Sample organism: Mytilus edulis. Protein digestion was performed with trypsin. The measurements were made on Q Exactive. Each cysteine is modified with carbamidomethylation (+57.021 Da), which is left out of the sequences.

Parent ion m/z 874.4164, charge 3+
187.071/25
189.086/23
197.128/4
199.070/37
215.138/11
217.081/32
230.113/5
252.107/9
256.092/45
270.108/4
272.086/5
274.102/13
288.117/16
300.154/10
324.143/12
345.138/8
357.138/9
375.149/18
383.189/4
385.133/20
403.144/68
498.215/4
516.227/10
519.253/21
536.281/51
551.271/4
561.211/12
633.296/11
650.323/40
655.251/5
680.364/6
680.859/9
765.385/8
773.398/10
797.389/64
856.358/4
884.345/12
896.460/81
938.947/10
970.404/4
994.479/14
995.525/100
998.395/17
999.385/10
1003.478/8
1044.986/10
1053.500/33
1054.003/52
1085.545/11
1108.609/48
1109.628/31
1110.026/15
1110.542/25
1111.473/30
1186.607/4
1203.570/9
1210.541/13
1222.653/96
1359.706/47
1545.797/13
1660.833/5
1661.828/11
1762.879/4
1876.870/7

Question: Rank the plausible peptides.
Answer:
1) DTGEITQDTDWHNIVVFNPYTR (0.99)

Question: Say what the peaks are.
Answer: y4 = 536.281 | y5 = 650.323 | y6 = 797.389 | y7 = 896.460 | y8 = 995.525 | y9 = 1108.609 | y10 = 1222.653 | y11 = 1359.706 | y11(2+) = 680.364 | y12 = 1545.797 | y12(2+) = 773.398 | y15(2+) = 938.947 | y17(2+) = 1053.500 | b2 = 217.081 | b3 = 274.102 | b4 = 403.144 | b5 = 516.227 | y4-NH3 = 519.253 | y5-NH3 = 633.296 | y17-NH3(2+) = 1044.986 | b2-H2O = 199.070 | b3-H2O = 256.092 | b4-H2O = 385.133 | b5-H2O = 498.215 | a2 = 189.086 | a4 = 375.149 | int(GE) = 187.071 | int(IT-H2O) = 197.128 | int(IT) = 215.138 | int(TQ) = 230.113 | int(HN) = 252.107 | int(TGE-H2O) = 270.108 | int(TGE) = 288.117 | int(GEI) = 300.154 | int(WH) = 324.143 | int(TQD) = 345.138 | int(WHNI) = 551.271 | y11(2+)+i = 680.859 | y17(2+)+i = 1054.003

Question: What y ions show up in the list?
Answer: y4, y5, y6, y7, y8, y9, y10, y11, y12, y15 and y17.

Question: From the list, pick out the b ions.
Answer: b2, b3, b4 and b5.